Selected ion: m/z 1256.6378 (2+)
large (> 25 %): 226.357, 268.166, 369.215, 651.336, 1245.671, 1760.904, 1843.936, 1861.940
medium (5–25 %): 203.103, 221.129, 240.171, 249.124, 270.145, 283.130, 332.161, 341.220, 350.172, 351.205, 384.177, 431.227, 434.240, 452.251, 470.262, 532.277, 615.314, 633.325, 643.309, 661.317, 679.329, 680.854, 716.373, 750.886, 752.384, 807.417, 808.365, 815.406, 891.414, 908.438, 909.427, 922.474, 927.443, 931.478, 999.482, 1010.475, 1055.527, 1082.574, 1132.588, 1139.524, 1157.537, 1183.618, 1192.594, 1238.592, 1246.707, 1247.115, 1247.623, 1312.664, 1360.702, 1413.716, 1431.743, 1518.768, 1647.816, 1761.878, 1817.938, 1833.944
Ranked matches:
1. TFTVTEKPEVIDASELTPAVTTY (0.99)
PTMs: none
Chemical formula: C113H178N24O40
Intensity explained: 68%
Bonds covered: 13 of 22
Measured neutral mass: 2511.261 Da
Order taken from the database: T1-F2, V4-E6, K7-V10, P18-V20, T22-Y23
Fragment ions: TT internal (203.10), a2 (221.13), b2 (249.12), PAV internal (268.17), TPA internal (270.15), y2 (283.13), b3-H2O (332.16), b3 (350.17), TPAV internal (369.22), y3 (384.18), b4-H2O (431.23), PAVTT internal (470.26), b5-H2O (532.28), y6-H2O (633.33), y6 (651.34), b6-H2O (661.32), b6 (679.33), b12++ (680.85), b13++ (716.37), b14-H2O++ (750.89), y7 (752.38), b15-H2O++ (815.41), b17-H2O++ (922.47), b17++ (931.48), b10 (1132.59), b11 (1245.67), precursor-H2O++ (1247.62), b12 (1360.70), b13-H2O (1413.72), b13 (1431.74), b14 (1518.77), b15 (1647.82), b16 (1760.90), y17 (1833.94), b17-H2O (1843.94), b17 (1861.94)

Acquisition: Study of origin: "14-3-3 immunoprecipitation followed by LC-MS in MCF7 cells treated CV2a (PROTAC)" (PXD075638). Source species: Homo sapiens. The sample: strain: MCF7; material: cells; extract: pan-14-3-3 immunoprecipitation. The proteins were cleaved with trypsin. The spectra come from Orbitrap Exploris 480, and fragmentation was by HCD.